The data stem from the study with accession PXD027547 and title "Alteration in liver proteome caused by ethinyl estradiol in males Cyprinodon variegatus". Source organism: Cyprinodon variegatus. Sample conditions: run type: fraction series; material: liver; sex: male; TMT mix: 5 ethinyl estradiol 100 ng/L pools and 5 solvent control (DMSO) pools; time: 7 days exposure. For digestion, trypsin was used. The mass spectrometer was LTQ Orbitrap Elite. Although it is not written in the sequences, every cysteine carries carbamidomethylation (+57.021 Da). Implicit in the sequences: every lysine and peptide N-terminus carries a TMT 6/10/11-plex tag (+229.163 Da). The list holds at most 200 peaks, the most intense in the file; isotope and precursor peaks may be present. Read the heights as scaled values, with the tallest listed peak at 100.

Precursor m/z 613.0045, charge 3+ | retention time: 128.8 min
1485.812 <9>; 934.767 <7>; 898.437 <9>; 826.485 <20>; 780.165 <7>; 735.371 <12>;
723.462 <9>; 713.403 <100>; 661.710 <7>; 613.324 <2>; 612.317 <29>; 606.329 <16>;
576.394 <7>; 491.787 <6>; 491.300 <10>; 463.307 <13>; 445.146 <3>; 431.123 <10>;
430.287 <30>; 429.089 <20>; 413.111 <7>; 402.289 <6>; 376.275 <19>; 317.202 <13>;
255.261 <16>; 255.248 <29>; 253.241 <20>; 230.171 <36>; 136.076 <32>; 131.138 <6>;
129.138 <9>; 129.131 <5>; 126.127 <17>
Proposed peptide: SIPADIIYEDDK
ID confidence: 99%
Calculated mass: 1835.9922 Da
Precursor mass error: -0.3 ppm
Share of listed intensity explained: 63%
Backbone bonds with an ion: 9 of 11
Residues the ladder does not order: P3-D5
Marked peaks: tag reporter = 126.13 | tag reporter = 129.13 | tag reporter = 129.14 | tag reporter = 131.14 | imm Y = 136.08 | whole tag = 230.17 | b(1) = 317.20 | y(1) = 376.28 | a(2) = 402.29 | b(2) = 430.29 | y(2) = 491.30 | y(3) = 606.33 | b(5) = 713.40 | y(4) = 735.37 | b(6) = 826.49 | y(5) = 898.44